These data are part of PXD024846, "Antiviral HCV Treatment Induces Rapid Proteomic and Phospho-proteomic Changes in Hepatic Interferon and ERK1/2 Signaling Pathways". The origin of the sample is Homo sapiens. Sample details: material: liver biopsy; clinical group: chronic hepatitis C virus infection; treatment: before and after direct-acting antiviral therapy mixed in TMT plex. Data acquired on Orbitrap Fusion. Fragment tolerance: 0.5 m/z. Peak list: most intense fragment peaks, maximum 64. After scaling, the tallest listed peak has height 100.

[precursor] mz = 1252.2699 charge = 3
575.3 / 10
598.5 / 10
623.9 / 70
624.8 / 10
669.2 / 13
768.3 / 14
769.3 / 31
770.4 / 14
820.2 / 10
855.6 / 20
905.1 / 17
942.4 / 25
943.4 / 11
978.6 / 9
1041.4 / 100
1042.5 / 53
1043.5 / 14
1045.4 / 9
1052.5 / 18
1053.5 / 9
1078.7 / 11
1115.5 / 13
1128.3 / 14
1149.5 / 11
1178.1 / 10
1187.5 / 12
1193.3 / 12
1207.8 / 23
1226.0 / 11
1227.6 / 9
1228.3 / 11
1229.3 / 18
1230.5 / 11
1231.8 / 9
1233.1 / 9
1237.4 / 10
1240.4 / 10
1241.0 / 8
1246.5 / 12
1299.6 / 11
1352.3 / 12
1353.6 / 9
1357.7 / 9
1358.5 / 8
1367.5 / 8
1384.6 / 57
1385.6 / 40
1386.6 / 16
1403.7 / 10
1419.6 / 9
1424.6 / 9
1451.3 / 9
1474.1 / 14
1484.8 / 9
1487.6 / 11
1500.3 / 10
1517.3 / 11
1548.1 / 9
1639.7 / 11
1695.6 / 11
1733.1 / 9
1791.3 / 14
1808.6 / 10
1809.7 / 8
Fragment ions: no ion series assigned
Top candidate: no peptide assigned
Precursor neutral mass: 3753.788 Da